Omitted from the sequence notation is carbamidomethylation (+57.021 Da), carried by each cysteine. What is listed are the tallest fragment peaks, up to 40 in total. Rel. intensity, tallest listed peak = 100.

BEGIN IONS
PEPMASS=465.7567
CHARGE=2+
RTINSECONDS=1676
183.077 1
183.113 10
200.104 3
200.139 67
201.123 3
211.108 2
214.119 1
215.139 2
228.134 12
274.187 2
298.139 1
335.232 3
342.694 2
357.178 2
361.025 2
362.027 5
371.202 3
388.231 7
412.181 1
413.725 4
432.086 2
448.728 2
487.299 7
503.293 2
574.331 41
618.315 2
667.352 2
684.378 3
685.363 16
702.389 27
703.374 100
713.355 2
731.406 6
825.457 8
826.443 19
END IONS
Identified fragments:
200.139	a(2)
211.108	b(2)-NH3
214.119	int. VN
228.134	b(2)
274.187	y(2)
357.178	b(3)
371.202	y(3)-NH3
388.231	y(3)
487.299	y(4)
574.331	y(5)
685.363	y(6)-H2O
703.374	y(6)
Call: NIQ(deam)SVNVR
Reliability: 90%
PTMs: deamidation on Q3; Elemental formula: C38H67N13O14; Theoretical neutral mass: 929.4930 Da; Intensity explained: 70%

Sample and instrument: The sample analysed here came from Homo sapiens. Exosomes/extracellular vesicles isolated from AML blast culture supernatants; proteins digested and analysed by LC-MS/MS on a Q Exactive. Sample conditions: material: exosomes (extracellular vesicles) from AML blasts; clinical group: acute myeloid leukemia; method: LC-MS/MS, Q Exactive. The digestion used trypsin. Peptides were fragmented with HCD.